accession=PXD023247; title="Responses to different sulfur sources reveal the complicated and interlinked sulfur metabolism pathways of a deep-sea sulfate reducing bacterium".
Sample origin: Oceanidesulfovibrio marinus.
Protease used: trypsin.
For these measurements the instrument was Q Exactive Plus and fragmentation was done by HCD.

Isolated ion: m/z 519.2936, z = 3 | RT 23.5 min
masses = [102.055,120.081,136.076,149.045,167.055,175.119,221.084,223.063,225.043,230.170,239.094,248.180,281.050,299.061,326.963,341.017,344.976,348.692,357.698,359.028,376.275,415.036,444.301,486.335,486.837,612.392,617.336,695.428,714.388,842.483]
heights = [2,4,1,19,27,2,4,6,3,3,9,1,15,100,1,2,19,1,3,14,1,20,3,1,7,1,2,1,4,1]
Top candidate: (tmt)-LTPATEPGTNAVR (confidence 90%)
Mods: a TMT 6/10/11-plex tag on the N-terminus
Molecular formula: C64[13C]4H115N18[15N]O22
Explained intensity: 9%
Bond coverage: 5 of 12
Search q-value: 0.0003
Protein match: histidine kinase (DQK91_00690, A0A6P1ZL03)
Residues: 140-152
Taxon: Oceanidesulfovibrio marinus
Residues whose order the peaks leave open: L1-T2, P3-A4, T5-E6, G8-V12
Explained peaks: Imm-E (102.055); y1 (175.119); tag ion (230.170); y7-H2O(2+) (348.692); y7(2+) (357.698); b2 (444.301); b4 (612.392); y6 (617.336); b5-H2O (695.428); y7 (714.388); b6 (842.483)